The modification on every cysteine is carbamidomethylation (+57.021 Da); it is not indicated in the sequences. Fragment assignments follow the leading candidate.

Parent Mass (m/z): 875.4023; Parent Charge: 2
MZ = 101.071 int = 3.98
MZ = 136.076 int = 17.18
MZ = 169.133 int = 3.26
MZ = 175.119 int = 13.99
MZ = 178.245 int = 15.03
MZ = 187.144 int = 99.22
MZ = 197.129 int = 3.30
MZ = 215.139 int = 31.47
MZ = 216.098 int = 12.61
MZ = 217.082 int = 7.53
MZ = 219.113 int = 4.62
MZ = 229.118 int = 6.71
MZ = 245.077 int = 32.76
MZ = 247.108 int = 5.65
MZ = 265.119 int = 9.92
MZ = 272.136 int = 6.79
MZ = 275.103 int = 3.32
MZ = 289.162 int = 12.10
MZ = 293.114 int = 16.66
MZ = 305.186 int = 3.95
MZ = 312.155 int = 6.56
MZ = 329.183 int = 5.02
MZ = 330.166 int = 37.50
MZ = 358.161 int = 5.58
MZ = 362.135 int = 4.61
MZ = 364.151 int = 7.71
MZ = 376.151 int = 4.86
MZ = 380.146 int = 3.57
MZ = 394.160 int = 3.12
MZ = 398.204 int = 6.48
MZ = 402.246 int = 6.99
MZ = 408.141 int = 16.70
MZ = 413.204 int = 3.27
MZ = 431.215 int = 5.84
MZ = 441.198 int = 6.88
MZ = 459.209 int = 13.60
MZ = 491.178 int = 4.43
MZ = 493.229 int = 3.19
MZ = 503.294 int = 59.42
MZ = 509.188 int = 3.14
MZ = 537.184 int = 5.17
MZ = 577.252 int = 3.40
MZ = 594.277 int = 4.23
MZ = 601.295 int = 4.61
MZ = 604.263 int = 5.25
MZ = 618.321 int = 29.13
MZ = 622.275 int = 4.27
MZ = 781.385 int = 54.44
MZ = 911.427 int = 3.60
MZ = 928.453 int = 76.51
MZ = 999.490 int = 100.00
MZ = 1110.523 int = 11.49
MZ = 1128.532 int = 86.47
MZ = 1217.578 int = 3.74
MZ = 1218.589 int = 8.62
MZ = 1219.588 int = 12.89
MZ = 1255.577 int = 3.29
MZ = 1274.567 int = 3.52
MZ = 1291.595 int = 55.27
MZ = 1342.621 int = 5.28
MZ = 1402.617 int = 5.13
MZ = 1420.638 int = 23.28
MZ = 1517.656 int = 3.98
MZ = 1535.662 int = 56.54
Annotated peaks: 175.119 = y1 +R, 289.162 = y2 +N, 402.246 = y3 +I, 503.294 = y4 +T, 618.321 = y5 +D, 781.385 = y6 +Y, 928.453 = y7 +F, 999.490 = y8 +A, 1128.532 = y9 +E, 1291.595 = y10 +Y, 1420.638 = y11 +E, 1535.662 = y12 +D, 215.139 = b2 +TL, 330.166 = b3 +D, 459.209 = b4 +E, 622.275 = b5 +Y, 272.136 = y2-NH3, 601.295 = y5-NH3, 911.427 = y7-NH3, 1110.523 = y9-H2O, 1274.567 = y10-NH3, 1402.617 = y11-H2O, 1517.656 = y12-H2O, 197.129 = b2-H2O, 312.155 = b3-H2O, 441.198 = b4-H2O, 604.263 = b5-H2O, 187.144 = a2, 431.215 = a4, 594.277 = a5, 217.082 = DT internal, 219.113 = AF internal, 229.118 = LD internal, 245.077 = DE internal, 265.119 = EY-CO internal, 275.103 = EY-H2O internal, 293.114 = EY internal, 329.183 = TIN internal, 358.161 = LDE internal, 362.135 = YDT-H2O internal, 364.151 = YEA internal, 380.146 = YDT internal, 408.141 = DEY internal, 493.229 = YDTI internal, 537.184 = DEYE internal, 136.076 = imm. Y
Assignment: TLDEYEAFYDTINR
Match confidence: 0.99
Modifications: none
Theoretical neutral mass: 1748.7893 Da
Precursor mass error: +0.4 ppm
Matched intensity: 90%
Bond coverage: 12 of 13
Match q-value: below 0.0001
Organism: Prevotella intermedia
Measured neutral mass: 1748.790 Da
Order not shown by the fragments: T1-L2

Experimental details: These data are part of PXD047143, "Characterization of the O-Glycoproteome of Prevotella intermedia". The analysed material came from Prevotella intermedia ATCC 25611 = DSM 20706. Experimental condition: strain: ATCC 25611. Proteins were cut into peptides with trypsin. Data were collected on Orbitrap Fusion Lumos.